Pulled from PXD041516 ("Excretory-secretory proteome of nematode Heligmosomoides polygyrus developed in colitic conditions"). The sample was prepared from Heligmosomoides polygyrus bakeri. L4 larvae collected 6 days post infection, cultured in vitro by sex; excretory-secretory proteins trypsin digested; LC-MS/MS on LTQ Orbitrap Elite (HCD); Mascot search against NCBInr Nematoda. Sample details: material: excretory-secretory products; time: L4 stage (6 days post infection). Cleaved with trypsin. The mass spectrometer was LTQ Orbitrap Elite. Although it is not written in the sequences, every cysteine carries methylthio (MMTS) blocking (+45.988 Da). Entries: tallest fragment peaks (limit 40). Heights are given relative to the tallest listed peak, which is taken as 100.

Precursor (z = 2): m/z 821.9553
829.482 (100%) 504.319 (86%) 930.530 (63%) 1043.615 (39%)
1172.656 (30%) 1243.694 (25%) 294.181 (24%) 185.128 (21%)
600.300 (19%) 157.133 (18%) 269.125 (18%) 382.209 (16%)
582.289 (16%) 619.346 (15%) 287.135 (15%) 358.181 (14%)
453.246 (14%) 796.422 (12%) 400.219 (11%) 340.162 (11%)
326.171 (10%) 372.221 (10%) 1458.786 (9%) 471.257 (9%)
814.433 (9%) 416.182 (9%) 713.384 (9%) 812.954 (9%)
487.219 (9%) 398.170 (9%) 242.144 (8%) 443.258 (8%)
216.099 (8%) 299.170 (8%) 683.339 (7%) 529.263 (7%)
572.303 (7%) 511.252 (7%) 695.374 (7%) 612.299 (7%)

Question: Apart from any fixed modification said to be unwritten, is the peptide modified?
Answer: None.

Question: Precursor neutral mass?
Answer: The m/z less the proton mass (1.00728), all multiplied by 2, is 1641.896 Da.

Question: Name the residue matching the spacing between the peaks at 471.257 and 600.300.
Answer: Observed difference: 129.043. Matching residue: glutamate (E). Residue mass: 129.043.

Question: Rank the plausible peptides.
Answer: LAGGTAELTPIDPIFK, probability 0.99

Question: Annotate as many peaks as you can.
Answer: a2 = 157.13 | b2 = 185.13 | int(GGT) = 216.10 | int(AGGT) = 287.14 | y2 = 294.18 | b4 = 299.17 | int(PID) = 326.17 | a5 = 372.22 | b5-H2O = 382.21 | b5 = 400.22 | a6 = 443.26 | b6-H2O = 453.25 | b6 = 471.26 | y4 = 504.32 | a7 = 572.30 | b7-H2O = 582.29 | b7 = 600.30 | y5 = 619.35 | b8-H2O = 695.37 | b8 = 713.38 | b9-H2O = 796.42 | prec-H2O++ = 812.95 | b9 = 814.43 | y7 = 829.48 | y8 = 930.53 | y9 = 1043.62 | y10 = 1172.66 | y11 = 1243.69 | y14 = 1458.79